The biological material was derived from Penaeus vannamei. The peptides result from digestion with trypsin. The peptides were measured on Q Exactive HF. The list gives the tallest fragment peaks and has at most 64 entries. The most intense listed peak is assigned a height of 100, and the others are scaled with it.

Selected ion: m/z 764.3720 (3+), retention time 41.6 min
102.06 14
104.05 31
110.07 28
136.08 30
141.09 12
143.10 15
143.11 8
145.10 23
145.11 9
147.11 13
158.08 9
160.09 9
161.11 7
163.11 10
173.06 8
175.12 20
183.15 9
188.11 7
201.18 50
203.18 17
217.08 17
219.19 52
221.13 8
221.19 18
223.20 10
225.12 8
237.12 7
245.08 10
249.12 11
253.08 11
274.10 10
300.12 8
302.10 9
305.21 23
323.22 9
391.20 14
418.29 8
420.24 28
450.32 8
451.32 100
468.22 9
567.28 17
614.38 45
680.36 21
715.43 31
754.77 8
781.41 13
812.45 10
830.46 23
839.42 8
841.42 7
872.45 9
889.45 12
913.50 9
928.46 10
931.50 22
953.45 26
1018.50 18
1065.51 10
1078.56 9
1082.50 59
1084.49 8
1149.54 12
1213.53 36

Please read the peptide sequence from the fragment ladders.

The uncharged mass of the precursor at m/z 764.3720 (3+) is 2290.094 Da.

y ions in order from the C-terminus, measured from water plus a proton (19.018):
y1 451.32: +432.30 = K(+304.21)
y2 614.38: +163.06 = Y
y3 715.43: +101.05 = T
y4 830.46: +115.03 = D
y5 931.50: +101.04 = T
y6 1078.56: +147.06 = F
What is left from the last y ion to MH+: 1212.54 = residues not identified by this step

b ions read from the N-terminal end; the starting point is a proton (1.007):
b1 420.24: +419.23 = D with the terminal +304.21
b2 567.28: +147.04 = M(+15.99)
b3 680.36: +113.08 = L/I
b4 781.41: +101.05 = T
b6 953.45: +172.04 = perhaps D + G (order unknown)
b7 1082.50: +129.05 = E
b8 1213.53: +131.03 = M

Together the steps give (+304.21)-DM(+15.99)LT[172.04]EMFTDTYK(+304.21), with each open stretch written as its mass. L stands for leucine or isoleucine, which have the same mass.

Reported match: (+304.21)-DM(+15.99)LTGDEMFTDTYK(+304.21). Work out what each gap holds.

172.04 Da is GD, whose residues add up to 172.048.
Calculated mass 2290.096 Da; observed 2290.094 Da.

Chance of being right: 0.99
Peak annotations: imm. E 102.06, imm. M 104.05, imm. Y 136.08, internal GD 173.06, internal TD 217.08, internal FT-CO 221.13, internal DE 245.08, internal FT 249.12, internal TGD 274.10, internal GDE 302.10, b1 420.24, y1 451.32, b2 567.28, y2 614.38, b3 680.36, y3 715.43, b4 781.41, y4-H2O 812.45, y4 830.46, b6-CH4SO 889.45, y5-H2O 913.50, y5 931.50, b6 953.45, b7-CH4SO 1018.50, y6 1078.56, b7 1082.50, b8-CH4SO 1149.54, b8 1213.53